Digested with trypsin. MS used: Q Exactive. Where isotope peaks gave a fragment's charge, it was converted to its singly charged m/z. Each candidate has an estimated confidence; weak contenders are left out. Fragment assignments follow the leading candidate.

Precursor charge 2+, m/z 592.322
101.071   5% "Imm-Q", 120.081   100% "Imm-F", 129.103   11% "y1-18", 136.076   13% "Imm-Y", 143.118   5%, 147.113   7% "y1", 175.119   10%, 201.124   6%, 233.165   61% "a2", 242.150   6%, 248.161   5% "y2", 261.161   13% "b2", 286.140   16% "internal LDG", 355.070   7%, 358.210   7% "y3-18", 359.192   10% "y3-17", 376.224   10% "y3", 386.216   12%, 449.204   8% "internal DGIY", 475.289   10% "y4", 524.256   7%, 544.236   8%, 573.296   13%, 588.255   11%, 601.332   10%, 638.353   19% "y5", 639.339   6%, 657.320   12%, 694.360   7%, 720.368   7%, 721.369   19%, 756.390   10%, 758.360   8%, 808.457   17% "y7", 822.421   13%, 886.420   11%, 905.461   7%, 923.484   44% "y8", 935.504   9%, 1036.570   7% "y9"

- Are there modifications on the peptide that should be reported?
  Negative.

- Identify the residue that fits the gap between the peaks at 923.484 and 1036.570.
  The interval measures 113.086 and matches leucine or isoleucine (L/I), residue mass 113.084.

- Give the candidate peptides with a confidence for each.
  FLDGIYVQTK
Conf.: 0.99

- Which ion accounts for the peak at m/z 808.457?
  mz=808.457; ion=y7; description=the last 7 residues (GIYVQTK), charge 1+

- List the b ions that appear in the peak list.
  b2.